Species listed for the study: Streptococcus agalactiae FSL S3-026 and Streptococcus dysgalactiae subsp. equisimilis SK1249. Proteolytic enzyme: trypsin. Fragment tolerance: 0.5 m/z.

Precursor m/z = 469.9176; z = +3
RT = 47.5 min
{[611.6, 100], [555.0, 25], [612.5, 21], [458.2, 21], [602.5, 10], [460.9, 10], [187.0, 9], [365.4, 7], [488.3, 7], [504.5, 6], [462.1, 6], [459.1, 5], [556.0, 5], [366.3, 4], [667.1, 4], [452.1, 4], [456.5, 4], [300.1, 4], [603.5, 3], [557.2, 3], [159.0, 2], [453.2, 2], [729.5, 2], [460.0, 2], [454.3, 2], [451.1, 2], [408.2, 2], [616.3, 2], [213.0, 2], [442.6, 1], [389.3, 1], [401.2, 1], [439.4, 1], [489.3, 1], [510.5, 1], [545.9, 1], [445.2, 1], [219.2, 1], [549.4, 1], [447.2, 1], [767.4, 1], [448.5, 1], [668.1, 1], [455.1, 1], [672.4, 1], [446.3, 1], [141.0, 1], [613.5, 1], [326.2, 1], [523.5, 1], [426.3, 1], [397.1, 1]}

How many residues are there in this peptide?
Length: 12 residues.

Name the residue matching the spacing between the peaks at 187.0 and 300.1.
Observed difference: 113.1. Matching residue: leucine or isoleucine (L/I). Residue mass: 113.1.

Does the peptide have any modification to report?
Nope.

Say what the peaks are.
488.3 is y4; 504.5 is y8²⁺; 555.0 is y9²⁺; 611.6 is y10²⁺; 187.0 is b2; 300.1 is b3; 460.9 is b8²⁺; 602.5 is y10-H2O²⁺; 159.0 is a2; 489.3 is y4 iso1

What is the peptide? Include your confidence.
{"GELTFEDKVIEK": "99%"}

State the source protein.
Stress response regulator gls24 homolog (C4618_04265, A0A0H1T8Q7, Streptococcus agalactiae), residues 20 to 31 (shared; other genes: 1).